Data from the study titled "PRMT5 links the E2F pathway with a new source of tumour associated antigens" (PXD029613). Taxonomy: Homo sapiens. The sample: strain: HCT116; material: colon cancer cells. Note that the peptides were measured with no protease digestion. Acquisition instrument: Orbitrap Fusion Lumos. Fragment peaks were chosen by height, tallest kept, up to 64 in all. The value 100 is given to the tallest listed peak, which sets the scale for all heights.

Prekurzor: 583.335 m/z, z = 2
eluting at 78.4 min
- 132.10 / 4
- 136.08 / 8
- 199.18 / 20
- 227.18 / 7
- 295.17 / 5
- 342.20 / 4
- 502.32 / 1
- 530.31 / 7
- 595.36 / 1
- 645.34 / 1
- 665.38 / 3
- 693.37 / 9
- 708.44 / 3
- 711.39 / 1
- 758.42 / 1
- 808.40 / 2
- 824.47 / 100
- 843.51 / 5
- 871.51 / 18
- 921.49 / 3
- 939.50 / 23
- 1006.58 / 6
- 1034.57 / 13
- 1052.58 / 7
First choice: LLDPRIYYI 0.99
Molecular formula: C57H88N12O14
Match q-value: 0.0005
Source protein: MAL-like protein (MALL, Q13021)
Residues: 120-128
Organism: Homo sapiens
Neutral mass: 1164.655 Da
Stretches of unproven order: P4-R5
Interpreted peaks: 132.10 is y1 | 295.17 is y2 | 824.47 is y6 | 939.50 is y7 | 1052.58 is y8 | 227.18 is b2 | 342.20 is b3 | 595.36 is b5 | 708.44 is b6 | 871.51 is b7 | 1034.57 is b8 | 921.49 is y7-H2O | 199.18 is a2 | 843.51 is a7 | 1006.58 is a8 | 530.31 is internal-PRIY | 693.37 is internal-PRIYY | 136.08 is imm Y